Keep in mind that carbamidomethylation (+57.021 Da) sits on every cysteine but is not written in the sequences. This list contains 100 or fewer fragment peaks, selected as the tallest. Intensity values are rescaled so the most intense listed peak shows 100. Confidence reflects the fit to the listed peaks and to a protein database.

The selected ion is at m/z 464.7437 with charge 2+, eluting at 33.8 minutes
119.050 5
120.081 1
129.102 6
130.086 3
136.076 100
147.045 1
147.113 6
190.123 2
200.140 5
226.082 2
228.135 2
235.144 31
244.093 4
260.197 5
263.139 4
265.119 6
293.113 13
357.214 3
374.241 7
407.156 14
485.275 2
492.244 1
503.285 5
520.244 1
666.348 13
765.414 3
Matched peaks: {"147.113": "y(1) +K", "260.197": "y(2) +L", "374.241": "y(3) +N", "503.285": "y(4) +E", "666.348": "y(5) +Y", "765.414": "y(6) +V", "263.139": "b(2) +YV", "129.102": "y(1)-H2O", "130.086": "y(1)-NH3", "357.214": "y(3)-NH3", "485.275": "y(4)-H2O", "235.144": "a(2)", "200.140": "int. NL-CO", "226.082": "int. EN-H2O", "228.135": "int. NL", "244.093": "int. EN", "265.119": "int. YE-CO", "293.113": "int. YE", "407.156": "int. YEN", "520.244": "int. YENL", "136.076": "Y immonium"}
Candidates: {"YVYENLK": "secure"}
Modified residues: none; Chemical formula: C44H65N9O13; Cleavages seen: 6 of 6; Measured neutral mass: 927.473 Da; Order not fixed by the main ion series: none

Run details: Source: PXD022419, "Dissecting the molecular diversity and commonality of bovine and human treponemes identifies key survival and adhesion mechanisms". Recorded for this sample: material: cell pellet. Digestion: trypsin. Acquisition was done on Q Exactive.